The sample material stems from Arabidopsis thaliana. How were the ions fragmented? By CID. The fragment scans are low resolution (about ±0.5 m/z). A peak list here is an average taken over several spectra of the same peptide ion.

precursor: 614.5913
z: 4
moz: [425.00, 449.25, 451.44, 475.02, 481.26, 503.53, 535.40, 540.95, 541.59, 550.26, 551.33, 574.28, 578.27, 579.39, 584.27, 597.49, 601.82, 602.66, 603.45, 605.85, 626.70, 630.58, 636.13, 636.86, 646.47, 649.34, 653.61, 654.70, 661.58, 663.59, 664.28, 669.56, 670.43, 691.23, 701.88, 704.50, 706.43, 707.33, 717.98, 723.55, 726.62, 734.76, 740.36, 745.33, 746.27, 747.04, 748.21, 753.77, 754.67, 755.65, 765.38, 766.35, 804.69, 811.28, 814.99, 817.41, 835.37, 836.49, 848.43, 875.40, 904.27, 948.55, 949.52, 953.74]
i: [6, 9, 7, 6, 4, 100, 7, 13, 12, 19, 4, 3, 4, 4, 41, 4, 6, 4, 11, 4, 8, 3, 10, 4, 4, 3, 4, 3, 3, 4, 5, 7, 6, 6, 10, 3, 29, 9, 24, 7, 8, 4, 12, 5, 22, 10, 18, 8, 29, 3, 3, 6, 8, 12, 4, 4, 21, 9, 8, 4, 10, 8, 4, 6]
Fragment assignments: 754.67 -> b8++ | 706.43 -> y6+ | 835.37 -> y7+ | 550.26 -> y4+ | 748.21 -> y10++ | 811.28 -> b9++ | 904.27 -> b11++ | 707.33 -> y6+ isotope | 449.25 -> y3+ | 836.49 -> y7+ isotope | 948.55 -> y8+ | 804.69 -> y11++ | 848.43 -> b5+ | 949.52 -> y8+ isotope | 817.41 -> y7-H2O+ | 551.33 -> y4+ isotope | 649.34 -> y5+
Peptide candidates:
- (itraq8)-TLEEALNK(itraq8)LEGVTC(cam)NR, 99%
Bonds covered: 8 of 15
Taxon: Arabidopsis thaliana
Residues the ladder does not order: T1-A5, N7-K8, C14-R16